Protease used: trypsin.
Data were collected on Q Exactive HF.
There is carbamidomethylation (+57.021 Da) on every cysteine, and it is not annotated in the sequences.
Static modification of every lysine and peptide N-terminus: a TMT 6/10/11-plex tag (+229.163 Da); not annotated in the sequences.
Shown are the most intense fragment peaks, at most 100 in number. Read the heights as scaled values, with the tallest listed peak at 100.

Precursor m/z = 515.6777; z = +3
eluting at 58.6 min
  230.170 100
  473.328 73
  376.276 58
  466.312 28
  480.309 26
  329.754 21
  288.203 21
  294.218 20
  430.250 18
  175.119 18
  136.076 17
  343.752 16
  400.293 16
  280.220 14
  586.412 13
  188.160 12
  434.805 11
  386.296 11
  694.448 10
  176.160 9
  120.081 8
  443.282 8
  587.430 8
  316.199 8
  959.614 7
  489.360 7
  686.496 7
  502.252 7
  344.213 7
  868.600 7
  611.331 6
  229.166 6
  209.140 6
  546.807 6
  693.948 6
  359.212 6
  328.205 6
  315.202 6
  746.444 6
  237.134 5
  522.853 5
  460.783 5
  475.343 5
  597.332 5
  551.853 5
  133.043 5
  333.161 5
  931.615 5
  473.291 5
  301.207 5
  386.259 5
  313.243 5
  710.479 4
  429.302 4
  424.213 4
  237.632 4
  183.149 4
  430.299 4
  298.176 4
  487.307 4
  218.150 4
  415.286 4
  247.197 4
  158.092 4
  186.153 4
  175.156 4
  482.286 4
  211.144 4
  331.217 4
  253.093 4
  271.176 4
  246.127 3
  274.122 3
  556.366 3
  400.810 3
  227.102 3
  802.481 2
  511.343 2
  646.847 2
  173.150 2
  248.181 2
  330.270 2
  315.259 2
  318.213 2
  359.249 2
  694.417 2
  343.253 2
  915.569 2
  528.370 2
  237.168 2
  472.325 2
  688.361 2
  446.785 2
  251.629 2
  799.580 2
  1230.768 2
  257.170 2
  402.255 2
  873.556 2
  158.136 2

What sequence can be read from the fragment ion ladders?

Given a precursor m/z of 515.6777 and a charge of 3+, the neutral mass equals 1544.011 Da.

Reading from the C-terminal end, the y series starts at water plus a proton (19.018):
y1 376.276: +357.258 = K(+229.16)
y2 473.328: +97.052 = P
y3 586.412: +113.084 = L/I
y4 746.444: +160.032 = C(+57.02)
What is left from the last y ion to MH+: 798.57 = a gap, not read here

Take a proton (1.007) as the start and read the b series from the N-terminus:
b1 587.430: +586.423 = K(+229.16) with the terminal +229.16
b2 686.496: +99.066 = V
b3 799.580: +113.084 = L/I
b4 959.614: +160.034 = C(+57.02)
Gap from the last b ion to MH+ - H2O: 567.39 = a gap, not read here

The peptide that matches is KVICIPK, with a calculated mass of 1544.009 Da. The steps do not tell L from I, so the letters chosen there are not shown by the ladders.

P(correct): 99%
Assigned peaks: 133.043 -> imm(C(cam)), 230.170 -> tag ion, 237.168 -> y2++, 294.218 -> b1++, 343.752 -> b2++, 359.249 -> y1-NH3, 376.276 -> y1, 400.293 -> b3++, 473.328 -> y2, 480.309 -> b4++, 586.412 -> y3, 587.430 -> b1, 686.496 -> b2, 746.444 -> y4, 799.580 -> b3, 931.615 -> a4, 959.614 -> b4